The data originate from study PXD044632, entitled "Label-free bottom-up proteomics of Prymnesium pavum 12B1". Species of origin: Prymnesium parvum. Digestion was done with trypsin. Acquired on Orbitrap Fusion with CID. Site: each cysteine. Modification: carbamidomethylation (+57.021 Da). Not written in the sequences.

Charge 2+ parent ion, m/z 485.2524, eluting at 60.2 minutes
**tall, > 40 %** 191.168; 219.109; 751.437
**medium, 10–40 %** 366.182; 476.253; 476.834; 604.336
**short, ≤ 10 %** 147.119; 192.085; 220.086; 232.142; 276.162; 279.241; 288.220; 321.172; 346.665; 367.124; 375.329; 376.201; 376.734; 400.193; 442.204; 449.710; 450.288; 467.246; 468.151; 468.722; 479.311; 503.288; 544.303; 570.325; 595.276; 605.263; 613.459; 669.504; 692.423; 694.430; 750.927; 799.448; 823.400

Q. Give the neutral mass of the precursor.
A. By the relation M = (m/z − 1.00728) × 2, M is 968.490 Da.

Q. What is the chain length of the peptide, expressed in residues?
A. 8 amino acid residues.

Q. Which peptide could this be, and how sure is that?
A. AFFTQVEK, 99%

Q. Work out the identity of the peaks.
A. 276.162 [y2], 503.288 [y4], 604.336 [y5], 376.201 [y6++], 219.109 [b2], 366.182 [b3], 467.246 [b4], 595.276 [b5], 823.400 [b7], 476.253 [precursor-H2O++]

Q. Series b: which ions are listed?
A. b2, b3, b4, b5 and b7.

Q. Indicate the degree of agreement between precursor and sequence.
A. Referenced to the computed m/z of 485.2556, the error is -6.7 ppm.

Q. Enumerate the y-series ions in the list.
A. y2, y4, y5 and y6.

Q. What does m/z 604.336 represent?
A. At m/z 604.336: y5, corresponding to the last 5 residues (TQVEK), charge 1+.